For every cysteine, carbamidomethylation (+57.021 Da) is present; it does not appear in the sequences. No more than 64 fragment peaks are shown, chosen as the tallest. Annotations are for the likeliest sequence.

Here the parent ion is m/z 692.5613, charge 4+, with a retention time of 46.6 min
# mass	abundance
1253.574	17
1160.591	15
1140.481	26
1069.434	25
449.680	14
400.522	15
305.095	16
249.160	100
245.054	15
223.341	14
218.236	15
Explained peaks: y8 = 1069.434; y9 +A = 1140.481; y10 +L = 1253.574; a2 = 249.160
Likeliest peptide: YIFGGHVAEYM[+15.9949]ETLADDDEERYK
Reliability: tentative, 60%
Competing matches: none of these (tentative, 40%)
Observed mass: 2766.216 Da

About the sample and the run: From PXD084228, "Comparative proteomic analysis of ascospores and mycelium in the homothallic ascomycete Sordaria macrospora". Organism(s): Sordaria macrospora. Conditions of this sample: genotype: wild type; medium: SWG medium. Enzyme: trypsin. Spectra from Q Exactive HF, fragmentation method HCD.